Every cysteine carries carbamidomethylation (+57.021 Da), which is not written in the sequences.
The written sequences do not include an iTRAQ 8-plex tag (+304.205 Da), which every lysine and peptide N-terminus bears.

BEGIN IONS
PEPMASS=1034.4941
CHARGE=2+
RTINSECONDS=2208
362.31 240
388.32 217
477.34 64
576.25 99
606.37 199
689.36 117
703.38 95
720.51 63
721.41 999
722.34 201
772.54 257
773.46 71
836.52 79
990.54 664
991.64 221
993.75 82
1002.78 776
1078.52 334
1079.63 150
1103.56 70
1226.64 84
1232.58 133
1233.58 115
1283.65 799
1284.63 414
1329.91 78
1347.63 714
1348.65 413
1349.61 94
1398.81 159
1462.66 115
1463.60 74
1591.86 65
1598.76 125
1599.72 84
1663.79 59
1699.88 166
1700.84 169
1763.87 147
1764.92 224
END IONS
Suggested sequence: TAEDGPDLEM(+15.99)LSGQER - 0.99
Modified residues: oxidation on M10
Molecular formula: C77[13C]7H138N23[15N]O34S
Calculated monoisotopic mass: 2066.9733 Da
Precursor mass error: +0.2 ppm
Source protein: Peptidyl-prolyl cis-trans isomerase FKBP8 (Fkbp8, Q3B7U9)
Position in protein: 193-208
Neutral mass: 2066.974 Da
Assigned peaks:
477.34 → b2
576.25 → y5
606.37 → b3
689.36 → y6
703.38 → b4-H2O
721.41 → b4
722.34 → b4 13C
836.52 → y7
990.54 → b7
991.64 → b7 13C
1078.52 → y9
1079.63 → y9 13C
1103.56 → b8
1232.58 → b9
1233.58 → b9 13C
1347.63 → y12
1348.65 → y12 13C
1462.66 → y13
1463.60 → y13 13C
1591.86 → y14
1764.92 → b14

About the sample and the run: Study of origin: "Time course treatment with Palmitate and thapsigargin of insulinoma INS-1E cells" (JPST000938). Organism of origin: Rattus rattus. Peptides were generated by digestion with trypsin. Instrument: LTQ Orbitrap Velos; fragmentation: CID. Fragment tolerance: 0.5 m/z.